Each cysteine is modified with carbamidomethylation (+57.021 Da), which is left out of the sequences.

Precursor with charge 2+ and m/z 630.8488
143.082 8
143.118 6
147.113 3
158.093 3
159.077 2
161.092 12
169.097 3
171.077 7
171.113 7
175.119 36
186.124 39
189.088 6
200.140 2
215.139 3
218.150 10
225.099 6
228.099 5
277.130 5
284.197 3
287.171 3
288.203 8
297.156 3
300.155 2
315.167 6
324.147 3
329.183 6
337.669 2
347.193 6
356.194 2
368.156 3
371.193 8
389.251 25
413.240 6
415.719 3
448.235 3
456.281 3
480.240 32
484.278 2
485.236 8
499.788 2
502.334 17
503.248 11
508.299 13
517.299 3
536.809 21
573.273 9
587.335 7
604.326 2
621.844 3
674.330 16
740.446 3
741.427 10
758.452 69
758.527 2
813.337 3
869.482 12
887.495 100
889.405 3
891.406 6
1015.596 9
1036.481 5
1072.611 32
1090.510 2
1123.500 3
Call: STGKEQQITIR (confidence 99%)
Calculated monoisotopic mass: 1259.6834 Da; Bonds covered: 9 of 10; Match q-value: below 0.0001; Observed mass: 1259.683 Da
Peak assignments:
158.093  y1-NH3
159.077  int TG
161.092  a2
171.077  b2-H2O
175.119  y1
186.124  int GK
189.088  b2
215.139  int IT
228.099  b3-H2O
287.171  int TGK
288.203  y2
297.156  int GKE-H2O
315.167  int GKE
356.194  b4-H2O
389.251  y3
456.281  int QITI
485.236  b5-H2O
499.788  y8-NH3++
502.334  y4
503.248  b5
508.299  y8++
536.809  y9++
587.335  y10++
621.844  prec-H2O++
740.446  y6-H2O
741.427  y6-NH3
758.452  y6
869.482  y7-H2O
887.495  y7
1015.596  y8
1072.611  y9

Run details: The sample was prepared from Cajanus cajan. Leaf proteomes of pod borer susceptible Cajanus cajan and resistant wild relative Cajanus platycarpus are compared after Helicoverpa armigera herbivory. The design likely includes control and herbivore-fed leaves at time points such as 96 h. The sample: material: leaf. Digestion: trypsin. Spectra were acquired on Q Exactive HF.